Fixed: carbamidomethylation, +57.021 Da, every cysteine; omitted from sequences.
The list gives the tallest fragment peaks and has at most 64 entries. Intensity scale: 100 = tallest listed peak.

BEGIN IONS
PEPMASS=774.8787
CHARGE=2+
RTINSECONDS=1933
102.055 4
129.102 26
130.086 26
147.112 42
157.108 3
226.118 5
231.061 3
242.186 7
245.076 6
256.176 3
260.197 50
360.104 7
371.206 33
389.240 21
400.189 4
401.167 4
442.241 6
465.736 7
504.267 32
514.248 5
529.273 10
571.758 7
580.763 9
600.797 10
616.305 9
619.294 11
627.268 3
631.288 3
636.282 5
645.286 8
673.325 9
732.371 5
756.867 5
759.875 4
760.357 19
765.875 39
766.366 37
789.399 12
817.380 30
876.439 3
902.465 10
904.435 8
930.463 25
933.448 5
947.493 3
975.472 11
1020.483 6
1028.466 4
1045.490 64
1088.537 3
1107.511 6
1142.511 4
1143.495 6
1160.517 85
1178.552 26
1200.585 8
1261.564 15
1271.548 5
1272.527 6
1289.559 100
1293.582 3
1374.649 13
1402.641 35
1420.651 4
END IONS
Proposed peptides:
  RVDASSGSGLDDELK	secure
Chemical formula: C62H105N19O27
Calculated mass: 1547.7427 Da
Error: +0.1 ppm
Intensity explained: 93%
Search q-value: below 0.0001
Residues whose order the peaks leave open: R1-V2
Ion assignments: 147.112 is y1, 260.197 is y2, 389.240 is y3, 504.267 is y4, 619.294 is y5, 732.371 is y6, 789.399 is y7, 876.439 is y8, 933.448 is y9, 1020.483 is y10, 1107.511 is y11, 1178.552 is y12, 1293.582 is y13, 256.176 is b2, 371.206 is b3, 442.241 is b4, 529.273 is b5, 616.305 is b6, 673.325 is b7, 760.357 is b8, 817.380 is b9, 930.463 is b10, 465.736 is b10 2+, 1045.490 is b11, 1160.517 is b12, 580.763 is b12 2+, 1289.559 is b13, 645.286 is b13 2+, 1402.641 is b14, 129.102 is y1-H2O, 130.086 is y1-NH3, 242.186 is y2-H2O, 1374.649 is y14-H2O, 400.189 is b9-H2O 2+, 1028.466 is b11-NH3, 514.248 is b11-H2O 2+, 1142.511 is b12-H2O, 1143.495 is b12-NH3, 571.758 is b12-H2O 2+, 1271.548 is b13-H2O, 1272.527 is b13-NH3, 636.282 is b13-H2O 2+, 902.465 is a10, 1261.564 is a13, 765.875 is precursor-H2O 2+, 766.366 is precursor-NH3 2+, 231.061 is int(DD), 245.076 is int(DE), 360.104 is int(DDE), 401.167 is int(GLDD), 102.055 is imm E

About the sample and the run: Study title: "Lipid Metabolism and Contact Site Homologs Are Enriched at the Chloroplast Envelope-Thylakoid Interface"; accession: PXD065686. The sample analysed here came from Lathyrus oleraceus. Sample conditions: material: chloroplast membrane fraction; extract: sucrose gradient membrane fraction, in-gel tryptic digest. Protease: trypsin. Acquisition was done on Orbitrap Eclipse.